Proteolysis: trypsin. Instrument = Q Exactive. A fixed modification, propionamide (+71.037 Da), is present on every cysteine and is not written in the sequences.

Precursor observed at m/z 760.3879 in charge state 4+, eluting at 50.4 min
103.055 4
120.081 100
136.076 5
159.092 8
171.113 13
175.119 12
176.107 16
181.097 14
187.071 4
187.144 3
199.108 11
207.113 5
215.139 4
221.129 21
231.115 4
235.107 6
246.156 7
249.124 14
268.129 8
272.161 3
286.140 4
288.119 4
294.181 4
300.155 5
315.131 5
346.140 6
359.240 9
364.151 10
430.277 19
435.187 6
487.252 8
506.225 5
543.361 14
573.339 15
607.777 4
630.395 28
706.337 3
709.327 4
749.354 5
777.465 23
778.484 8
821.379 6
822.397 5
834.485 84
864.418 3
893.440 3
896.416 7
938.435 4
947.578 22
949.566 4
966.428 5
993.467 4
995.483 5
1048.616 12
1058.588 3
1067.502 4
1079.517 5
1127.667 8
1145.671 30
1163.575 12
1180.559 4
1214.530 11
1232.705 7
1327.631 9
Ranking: {"FTDAAGQTHEGVITSGSFSPTLGFSIALAR": "99%"}
Modified residues: none | Theoretical neutral mass: 3037.5145 Da | Precursor error: +2.6 ppm | Bonds covered: 18 of 29 | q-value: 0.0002
Fragment annotation: 175.119: y1, 246.156: y2, 359.240: y3, 430.277: y4, 543.361: y5, 630.395: y6, 777.465: y7, 834.485: y8, 947.578: y9, 1048.616: y10, 1145.671: y11, 573.339: y11++, 1232.705: y12, 249.124: b2, 364.151: b3, 435.187: b4, 506.225: b5, 607.777: b12++, 1327.631: b13, 1127.667: y11-H2O, 231.115: b2-H2O, 346.140: b3-H2O, 706.337: b14-NH3++, 749.354: b15-H2O++, 821.379: b17-H2O++, 938.435: b19-H2O++, 221.129: a2, 171.113: int(LG), 181.097: int(PT-H2O), 187.144: int(IT-CO), 199.108: int(PT), 207.113: int(SF-CO), 215.139: int(IT), 235.107: int(SF), 268.129: int(EGV-H2O), 272.161: int(TLG), 286.140: int(EGV), 288.119: int(TDA), 315.131: int(DAAG), 120.081: imm F
Probably co-isolated: EGIVQVFFDPDQK (2+, m/z 761.38): 187.071: b2, 300.155: b3, 487.252: y4, 896.416: y7, 995.483: y8